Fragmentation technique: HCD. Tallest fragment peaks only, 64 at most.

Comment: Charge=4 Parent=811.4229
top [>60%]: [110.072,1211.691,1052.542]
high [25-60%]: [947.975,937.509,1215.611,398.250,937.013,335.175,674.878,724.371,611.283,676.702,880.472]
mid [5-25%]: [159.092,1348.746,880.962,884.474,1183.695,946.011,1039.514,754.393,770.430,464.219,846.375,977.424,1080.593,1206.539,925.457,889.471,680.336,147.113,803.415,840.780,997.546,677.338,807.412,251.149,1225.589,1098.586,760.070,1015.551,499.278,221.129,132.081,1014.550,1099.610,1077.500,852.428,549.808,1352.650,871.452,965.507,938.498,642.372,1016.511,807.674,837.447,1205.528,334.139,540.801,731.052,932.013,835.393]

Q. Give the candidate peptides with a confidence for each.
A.
  RIQPFQNLTLHPASSSLHYSLQLFEGMK | high

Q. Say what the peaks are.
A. y_1 147.113; y_3 335.175; y_4 464.219; y_5 611.283; y_6 724.371; y_7 852.428; y_8 965.507; y_9 1052.542; y_10 1215.611; y_11 1352.650; y_17^2 947.975; y_18^2 1016.511; b_3 398.250; b_5 642.372; b_6 770.430; b_7 884.474; b_8 997.546; b_8^2 499.278; b_9^2 549.808; b_10 1211.691; b_11 1348.746; b_11^2 674.878; b_16^2 889.471; b_17^2 946.011; b_18^2 1014.550; b_18^3 676.702; b_19^3 731.052; b_20^3 760.070; y_7-17 835.393; b_9-18 1080.593; b_9-18^2 540.801; b_15-17^2 837.447; b_16-18^2 880.472; b_16-17^2 880.962; b_17-18^2 937.013; b_17-17^2 937.509; a_10 1183.695; int LH 251.149; int FEG 334.139; Imm-H 110.072

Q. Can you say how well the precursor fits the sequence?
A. Theory gives m/z 811.4249; the error is then -2.5 ppm.

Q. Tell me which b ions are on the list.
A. b3, b5, b6, b7, b8, b9, b10, b11, b16, b17, b18, b19 and b20.

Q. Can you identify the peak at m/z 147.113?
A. m/z 147.113 is due to y_1, that is, the last residue (K), charge 1+.